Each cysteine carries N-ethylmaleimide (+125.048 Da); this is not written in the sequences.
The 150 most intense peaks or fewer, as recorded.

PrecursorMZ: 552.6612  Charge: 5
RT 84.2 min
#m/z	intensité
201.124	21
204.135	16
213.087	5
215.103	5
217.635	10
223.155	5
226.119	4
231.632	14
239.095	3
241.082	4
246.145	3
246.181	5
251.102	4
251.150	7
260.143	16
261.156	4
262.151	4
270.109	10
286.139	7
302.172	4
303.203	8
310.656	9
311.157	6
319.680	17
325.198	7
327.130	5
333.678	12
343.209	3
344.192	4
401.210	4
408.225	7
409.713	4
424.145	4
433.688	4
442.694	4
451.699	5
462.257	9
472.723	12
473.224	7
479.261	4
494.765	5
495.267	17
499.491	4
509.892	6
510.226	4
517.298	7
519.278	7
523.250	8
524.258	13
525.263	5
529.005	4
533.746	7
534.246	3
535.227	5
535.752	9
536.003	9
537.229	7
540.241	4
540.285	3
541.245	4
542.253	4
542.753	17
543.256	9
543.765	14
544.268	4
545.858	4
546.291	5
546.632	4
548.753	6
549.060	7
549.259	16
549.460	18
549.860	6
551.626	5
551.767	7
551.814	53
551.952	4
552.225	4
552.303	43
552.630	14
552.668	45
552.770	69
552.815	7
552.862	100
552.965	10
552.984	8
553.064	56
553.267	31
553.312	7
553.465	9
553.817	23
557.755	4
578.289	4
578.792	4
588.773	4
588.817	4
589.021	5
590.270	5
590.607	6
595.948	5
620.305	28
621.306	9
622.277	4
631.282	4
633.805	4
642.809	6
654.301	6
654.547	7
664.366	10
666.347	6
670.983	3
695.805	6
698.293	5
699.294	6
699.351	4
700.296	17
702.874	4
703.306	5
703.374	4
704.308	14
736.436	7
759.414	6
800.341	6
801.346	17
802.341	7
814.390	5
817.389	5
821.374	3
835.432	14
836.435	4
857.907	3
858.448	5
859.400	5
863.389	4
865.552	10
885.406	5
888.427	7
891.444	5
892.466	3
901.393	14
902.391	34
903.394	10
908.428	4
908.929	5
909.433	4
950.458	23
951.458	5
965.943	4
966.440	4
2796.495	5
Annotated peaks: y2 +NK = 261.156, y3 +F = 408.225, y4 +D = 523.250, y5 +P = 620.305, y5++ = 310.656, y7 +NE = 863.389, y13++ = 814.390, y14++ +S = 857.907, y15++ +T = 908.428, y16++ +D = 965.943, b3 +RPA = 325.198, b4 +H = 462.257, b4++ = 231.632, b5 +G = 519.278, b5++ = 260.143, b6 +F = 666.347, b6++ = 333.678, b8++ +YD = 472.723, b11++ +TSE = 631.282, b12++ +E = 695.805, b13+++ +H = 509.892, b15+++ +LQ = 590.270, b17+++ +KN = 670.983, b10-H2O++ = 557.755, b11-H2O++ = 622.277, p-H2O^5 = 549.060, p-NH3^5 = 549.259, y5++ 13C = 311.157, b8++ 13C = 473.224, b13+++ 13C = 510.226, p-NH3^5 13C = 549.460, b15+++ 13C = 590.607, y5 13C = 621.306, y15++ 13C = 908.929, y15++ 13C2 = 909.433, y16++ 13C = 966.440
Peptide call: RPAHGFYDTSEEHLQKNEPDFNK [near certain]
Modified residues: none
Calculated mass: 2758.2736 Da
Precursor error: -1.4 ppm
Bonds covered: 18 of 22
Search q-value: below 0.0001
Stretches of unproven order: R1-A3, L14-Q15, N22-K23

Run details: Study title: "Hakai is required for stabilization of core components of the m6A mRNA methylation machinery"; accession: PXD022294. The sample was prepared from Drosophila melanogaster. Sample conditions: strain: S2R+; material: cells; genotype: control knockdown (lacZ dsRNA). The enzyme used for digestion was trypsin. Precursors were fragmented using HCD; instrument: Q Exactive Plus.